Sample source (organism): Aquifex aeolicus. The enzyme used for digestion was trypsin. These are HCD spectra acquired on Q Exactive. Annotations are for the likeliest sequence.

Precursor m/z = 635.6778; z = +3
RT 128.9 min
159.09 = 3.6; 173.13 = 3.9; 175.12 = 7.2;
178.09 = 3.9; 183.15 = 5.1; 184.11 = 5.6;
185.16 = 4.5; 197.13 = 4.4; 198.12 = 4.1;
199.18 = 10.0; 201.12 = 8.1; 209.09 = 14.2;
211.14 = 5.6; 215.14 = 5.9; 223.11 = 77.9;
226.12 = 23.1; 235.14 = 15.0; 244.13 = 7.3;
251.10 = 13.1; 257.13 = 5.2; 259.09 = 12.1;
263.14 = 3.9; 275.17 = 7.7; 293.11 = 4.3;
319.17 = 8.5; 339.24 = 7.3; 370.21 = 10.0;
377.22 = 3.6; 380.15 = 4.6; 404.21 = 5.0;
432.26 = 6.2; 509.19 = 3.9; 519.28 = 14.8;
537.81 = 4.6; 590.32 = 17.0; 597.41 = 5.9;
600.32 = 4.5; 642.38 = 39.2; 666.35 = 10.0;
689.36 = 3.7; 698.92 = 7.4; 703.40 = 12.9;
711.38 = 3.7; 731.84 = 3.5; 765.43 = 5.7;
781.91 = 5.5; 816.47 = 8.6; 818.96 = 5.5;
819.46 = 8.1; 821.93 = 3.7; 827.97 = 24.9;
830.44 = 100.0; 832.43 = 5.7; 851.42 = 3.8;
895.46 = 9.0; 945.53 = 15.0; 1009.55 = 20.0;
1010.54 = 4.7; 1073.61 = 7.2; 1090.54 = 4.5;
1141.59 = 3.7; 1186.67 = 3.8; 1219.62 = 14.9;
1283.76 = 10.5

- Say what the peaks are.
  275.17 is y3, 404.21 is y4, 590.32 is y6, 703.40 is y7, 945.53 is y9, 1073.61 is y10, 1283.76 is y12, 642.38 is y12++, 698.92 is y13++, 827.97 is y15++, 251.10 is b2, 380.15 is b3, 509.19 is b4, 201.12 is y2-NH3, 818.96 is y15-H2O++, 819.46 is y15-NH3++, 223.11 is a2, 339.24 is int(PLK)

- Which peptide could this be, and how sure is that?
  SYEEIPLKEILSVEGAK
Assignment confidence: very strong, 99%

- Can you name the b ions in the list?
  b2, b3 and b4.

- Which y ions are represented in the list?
  y3, y4, y6, y7, y9, y10, y12, y13 and y15.

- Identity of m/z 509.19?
  m/z 509.19 is labelled b4, which refers to the first 4 residues (SYEE), charge 1+.

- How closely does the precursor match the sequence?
  A theoretical m/z of 635.6787 puts the error at -1.4 ppm.